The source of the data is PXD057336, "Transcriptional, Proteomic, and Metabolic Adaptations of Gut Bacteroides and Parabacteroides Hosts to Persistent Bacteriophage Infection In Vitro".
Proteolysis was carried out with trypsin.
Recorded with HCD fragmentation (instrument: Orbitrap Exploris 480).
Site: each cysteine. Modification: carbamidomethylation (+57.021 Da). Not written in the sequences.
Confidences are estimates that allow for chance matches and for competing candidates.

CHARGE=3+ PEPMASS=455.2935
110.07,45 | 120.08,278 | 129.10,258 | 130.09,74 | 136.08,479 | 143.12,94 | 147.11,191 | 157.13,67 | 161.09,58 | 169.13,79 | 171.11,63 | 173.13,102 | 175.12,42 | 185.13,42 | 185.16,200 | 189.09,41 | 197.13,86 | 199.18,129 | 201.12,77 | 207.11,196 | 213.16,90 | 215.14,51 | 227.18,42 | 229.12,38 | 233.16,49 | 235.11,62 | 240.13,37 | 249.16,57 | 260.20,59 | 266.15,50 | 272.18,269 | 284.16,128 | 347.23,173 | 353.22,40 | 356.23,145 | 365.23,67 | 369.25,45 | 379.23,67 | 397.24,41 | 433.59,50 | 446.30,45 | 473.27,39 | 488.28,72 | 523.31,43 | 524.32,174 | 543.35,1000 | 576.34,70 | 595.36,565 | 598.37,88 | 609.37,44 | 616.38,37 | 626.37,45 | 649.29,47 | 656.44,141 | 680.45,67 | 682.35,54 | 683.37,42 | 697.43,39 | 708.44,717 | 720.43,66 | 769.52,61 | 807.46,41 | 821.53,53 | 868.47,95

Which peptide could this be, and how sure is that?
- KGAVPAALIPVSIK [0.99]

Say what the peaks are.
{"120.08": "b3-H2O(2+)", "129.10": "y1-H2O", "130.09": "y1-NH3", "143.12": "int AV-CO", "147.11": "y1", "169.13": "int VP-CO", "171.11": "int AV", "173.13": "int SI-CO", "197.13": "int VP", "199.18": "int LI-CO", "201.12": "int SI", "215.14": "y4-NH3(2+)", "227.18": "int LI", "240.13": "b3-NH3", "260.20": "y2", "266.15": "int PVS-H2O", "272.18": "y5(2+)", "284.16": "int PVS", "347.23": "y3", "353.22": "int PAAL", "356.23": "b4", "369.25": "int AALI", "397.24": "int IPVS", "524.32": "b6", "543.35": "y5", "595.36": "b7", "656.44": "y6", "680.45": "a8", "708.44": "b8", "769.52": "y7", "821.53": "b9"}

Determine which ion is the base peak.
The m/z 543.35 peak is y5, meaning the last 5 residues (PVSIK), charge 1+.

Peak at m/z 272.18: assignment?
Identity of m/z 272.18: y5(2+) - the last 5 residues (PVSIK), charge 2+.